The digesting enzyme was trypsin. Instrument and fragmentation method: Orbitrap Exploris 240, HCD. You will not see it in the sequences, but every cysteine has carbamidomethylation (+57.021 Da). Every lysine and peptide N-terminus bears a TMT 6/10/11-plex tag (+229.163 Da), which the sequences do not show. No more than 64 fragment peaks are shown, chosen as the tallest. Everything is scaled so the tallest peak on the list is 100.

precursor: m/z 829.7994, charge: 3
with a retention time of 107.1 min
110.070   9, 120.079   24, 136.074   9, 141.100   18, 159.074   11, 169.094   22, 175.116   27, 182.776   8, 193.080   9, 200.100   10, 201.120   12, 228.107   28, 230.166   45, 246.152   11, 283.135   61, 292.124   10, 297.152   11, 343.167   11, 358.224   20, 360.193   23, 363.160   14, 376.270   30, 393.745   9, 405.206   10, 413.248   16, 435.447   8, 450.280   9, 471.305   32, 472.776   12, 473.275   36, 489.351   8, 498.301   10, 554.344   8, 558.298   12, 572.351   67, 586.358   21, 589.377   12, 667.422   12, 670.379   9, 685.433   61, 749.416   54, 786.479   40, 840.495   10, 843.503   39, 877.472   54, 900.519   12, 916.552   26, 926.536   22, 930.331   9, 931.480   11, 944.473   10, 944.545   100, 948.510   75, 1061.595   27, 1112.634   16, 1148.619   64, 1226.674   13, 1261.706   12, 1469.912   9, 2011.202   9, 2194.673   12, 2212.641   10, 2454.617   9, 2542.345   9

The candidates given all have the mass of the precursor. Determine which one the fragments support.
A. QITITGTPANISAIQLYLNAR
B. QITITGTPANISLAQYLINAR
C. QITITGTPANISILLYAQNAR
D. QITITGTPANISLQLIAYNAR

B fits best. Count of matched b and y ions: 17 for A, 19 for B, 15 for C and 15 for D.

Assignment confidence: 99%
Identified fragments:
  136.074 immonium Y
  141.100 internal-PA-CO
  159.074 internal-TG
  169.094 internal-PA
  175.116 y1
  200.100 internal-AQ
  201.120 internal-IS
  230.166 tag ion
  246.152 y2
  283.135 internal-PAN
  292.124 internal-QY
  343.167 y3-NH3
  358.224 b1
  360.193 y3
  363.160 internal-AQY
  405.206 internal-QYL
  471.305 b2
  473.275 y4
  554.344 b3-H2O
  572.351 b3
  586.358 y5
  667.422 b4-H2O
  685.433 b4
  749.416 y6
  786.479 b5
  843.503 b6
  877.472 y7
  916.552 a7
  926.536 b7-H2O
  931.480 y8-NH3
  944.545 b7
  948.510 y8
  1061.595 y9
  1112.634 b9
  1148.619 y10
  1226.674 b10
  1261.706 y11